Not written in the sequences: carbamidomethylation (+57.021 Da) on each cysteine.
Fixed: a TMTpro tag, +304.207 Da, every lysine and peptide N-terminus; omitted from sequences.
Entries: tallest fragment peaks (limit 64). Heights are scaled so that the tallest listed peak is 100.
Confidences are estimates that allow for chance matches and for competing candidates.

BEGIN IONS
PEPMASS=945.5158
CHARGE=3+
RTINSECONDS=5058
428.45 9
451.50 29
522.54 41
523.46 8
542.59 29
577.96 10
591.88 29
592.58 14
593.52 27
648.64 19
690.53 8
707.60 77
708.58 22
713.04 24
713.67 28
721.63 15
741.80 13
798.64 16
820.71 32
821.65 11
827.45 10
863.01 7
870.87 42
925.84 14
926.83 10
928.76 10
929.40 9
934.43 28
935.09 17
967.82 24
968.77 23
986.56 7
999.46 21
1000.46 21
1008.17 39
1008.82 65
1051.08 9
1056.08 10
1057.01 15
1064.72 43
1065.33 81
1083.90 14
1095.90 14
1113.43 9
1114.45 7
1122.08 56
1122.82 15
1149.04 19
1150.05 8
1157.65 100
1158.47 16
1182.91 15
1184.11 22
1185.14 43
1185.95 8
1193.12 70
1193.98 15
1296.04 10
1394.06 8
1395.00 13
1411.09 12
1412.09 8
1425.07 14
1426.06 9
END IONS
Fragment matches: y1 +K (451.50), y2 +A (522.54), y3 +A (593.52), y4 +N (707.60), y5 +I (820.71), y6 +F (967.82), y7 +Q (1095.90), b13++ (870.87), b15++ +QF (1008.17), b16++ +I (1064.72), y4-NH3 (690.53), y2 isotope (523.46), y4 isotope (708.58), y5 isotope (821.65)
Match: LGEHN[Deamidated]IEVLEGNEQFINAAK
P(correct): 0.70
Alternative assignments: LGEHNIEVLEGN[Deamidated]EQFINAAK - 0.10
Localization is not certain.
Precursor neutral mass: 2833.526 Da

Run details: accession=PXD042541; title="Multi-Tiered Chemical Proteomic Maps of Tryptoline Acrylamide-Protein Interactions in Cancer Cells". Biological source: Homo sapiens. Conditions of this sample: strain: Ramos; material: cells. Protein cleavage by trypsin. Frag. method: CID. MS2 resolution: low (0.5 m/z tolerance).